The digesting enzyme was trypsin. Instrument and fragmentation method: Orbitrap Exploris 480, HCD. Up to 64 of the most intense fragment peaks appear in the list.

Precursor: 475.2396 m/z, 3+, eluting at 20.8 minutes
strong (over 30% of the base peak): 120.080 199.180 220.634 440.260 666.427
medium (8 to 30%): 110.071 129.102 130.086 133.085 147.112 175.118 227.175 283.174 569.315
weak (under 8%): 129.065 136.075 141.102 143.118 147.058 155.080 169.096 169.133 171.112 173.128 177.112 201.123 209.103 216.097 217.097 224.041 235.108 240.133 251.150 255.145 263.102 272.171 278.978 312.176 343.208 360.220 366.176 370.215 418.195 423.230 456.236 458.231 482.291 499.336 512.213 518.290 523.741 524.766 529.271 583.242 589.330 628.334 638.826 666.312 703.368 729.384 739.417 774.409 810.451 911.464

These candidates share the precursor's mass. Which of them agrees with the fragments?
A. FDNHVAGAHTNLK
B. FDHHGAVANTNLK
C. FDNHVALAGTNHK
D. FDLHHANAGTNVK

FDLHHANAGTNVK, candidate D. How many b and y ions does each candidate match? 3 for A, 5 for B, 3 for C and 12 for D.

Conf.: 99%
Fragment assignments: 120.08 (imm(F)), 110.07 (imm(H)), 129.10 (y1-H2O+), 147.11 (y1+), 130.09 (y1-NH3+), 911.46 (y9+), 774.41 (y8+), 524.77 (y10++), 456.24 (y9++), 235.11 (a2+), 638.83 (y12++), 518.29 (y5+), 366.18 (DLH internal), 703.37 (y7+), 263.10 (b2+), 418.20 (b7++), 589.33 (y6+), 360.22 (y3+), 523.74 (b10-H2O++)